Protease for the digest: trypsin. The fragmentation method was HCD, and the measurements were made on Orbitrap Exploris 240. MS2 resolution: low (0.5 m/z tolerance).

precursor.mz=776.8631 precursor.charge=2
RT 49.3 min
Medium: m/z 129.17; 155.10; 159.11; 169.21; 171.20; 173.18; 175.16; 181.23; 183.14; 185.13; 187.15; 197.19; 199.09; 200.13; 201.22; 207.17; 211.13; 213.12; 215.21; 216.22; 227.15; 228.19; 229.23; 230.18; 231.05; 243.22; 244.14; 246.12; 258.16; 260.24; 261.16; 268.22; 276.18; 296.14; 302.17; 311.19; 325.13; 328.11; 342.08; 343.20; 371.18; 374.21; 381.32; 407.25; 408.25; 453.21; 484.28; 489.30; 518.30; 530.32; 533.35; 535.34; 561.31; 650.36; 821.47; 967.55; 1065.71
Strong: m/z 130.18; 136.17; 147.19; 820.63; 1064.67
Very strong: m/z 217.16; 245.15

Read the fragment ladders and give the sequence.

Since the precursor at m/z 776.8631 has charge 2+, its neutral mass is 1551.712 Da.

Start at 19.018 (water plus a proton) and follow the y series from the C-terminus:
y1 147.19: +128.17 = K/Q
y2 260.24: +113.05 = L/I
y3 407.25: +147.01 = F
y4 535.34: +128.09 = K/Q
y5 650.36: +115.02 = D
y7 820.63: +170.27 = a gap (could be A + V, or G + L/I, in either order)
y8 967.55: +146.92 = F
y9 1064.67: +97.12 = P
Subtract the last y ion from the whole peptide (MH+): 488.05 = an unassigned stretch

b series | from N-terminus | start H+ (1.007):
b2 245.15: +244.14 = a gap (could be D + E, or F + P, or L/I + M, or M(+15.99) + P, in either order)
b3 374.21: +129.06 = E
b4 489.30: +115.09 = D

Sequence with mass gaps: <244.14>EDPF<170.27>D(K/Q)FL(K/Q). Read L as L or I.

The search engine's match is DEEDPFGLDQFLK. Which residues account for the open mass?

Gap 244.14 -> DE (244.070)
Gap 170.27 -> GL (170.106)
Its calculated mass is 1551.709 Da, and the precursor gives 1551.712.

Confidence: near certain
Explained peaks: y1-H2O at 129.17 | y1-NH3 at 130.18 | y1 at 147.19 | a2 at 217.16 | b2-H2O at 227.15 | y2-NH3 at 243.22 | b2 at 245.15 | y2 at 260.24 | b3 at 374.21 | y3 at 407.25 | b4 at 489.30 | y4 at 535.34 | y5 at 650.36 | y7 at 820.63 | y7 13C at 821.47 | y8 at 967.55 | y9 at 1064.67 | y9 13C at 1065.71